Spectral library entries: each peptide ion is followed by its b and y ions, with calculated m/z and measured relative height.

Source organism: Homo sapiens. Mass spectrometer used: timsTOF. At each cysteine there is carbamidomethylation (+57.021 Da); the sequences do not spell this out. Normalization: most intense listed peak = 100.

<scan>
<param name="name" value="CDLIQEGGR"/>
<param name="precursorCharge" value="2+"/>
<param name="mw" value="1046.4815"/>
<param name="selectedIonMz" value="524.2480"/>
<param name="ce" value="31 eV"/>
<masses>276.065 289.162 389.149 418.204 546.263 630.292 659.347 772.431 887.458</masses>
<heights>56.6 48.7 45.1 69.0 69.9 17.7 100.0 31.9 43.4</heights>
<assignment>"b2" "y3" "b3" "y4" "y5" "b5" "y6" "y7" "y8"</assignment>
</scan>

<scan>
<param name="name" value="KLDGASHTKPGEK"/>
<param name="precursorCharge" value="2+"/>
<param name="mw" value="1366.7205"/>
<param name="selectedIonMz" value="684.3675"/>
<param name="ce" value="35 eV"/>
<masses>357.213 430.230 485.272 709.363 796.431 810.410 883.463 938.505 954.500 1011.522</masses>
<heights>58.5 24.5 62.3 96.2 47.2 72.7 22.6 79.2 100.0 41.5</heights>
<assignment>"b3" "y4" "b5" "b7" "y7" "b8" "y8" "b9" "y9" "y10"</assignment>
</scan>

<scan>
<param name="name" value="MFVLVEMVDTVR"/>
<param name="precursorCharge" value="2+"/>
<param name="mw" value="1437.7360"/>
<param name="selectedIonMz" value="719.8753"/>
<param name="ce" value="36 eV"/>
<masses>279.116 378.185 490.262 491.269 589.330 590.337 719.380 720.371 849.413 850.420 948.482 949.489 1061.566</masses>
<heights>100.0 39.5 53.5 45.0 43.4 66.7 52.0 49.6 58.9 36.4 27.9 41.1 85.3</heights>
<assignment>"b2" "b3" "y4" "b4" "y5" "b5" "b6" "y6" "y7" "b7" "y8" "b8" "y9"</assignment>
</scan>

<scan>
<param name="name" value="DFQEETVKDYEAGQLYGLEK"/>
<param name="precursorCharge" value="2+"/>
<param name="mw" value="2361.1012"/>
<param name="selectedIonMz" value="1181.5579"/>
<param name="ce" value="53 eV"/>
<masses>389.239 391.161 446.261 609.324 722.408 849.362 978.525 1385.658</masses>
<heights>85.0 100.0 81.2 83.7 65.0 52.5 60.0 53.8</heights>
<assignment>"y3" "b3" "y4" "y5" "y6" "b7" "y9" "y12"</assignment>
</scan>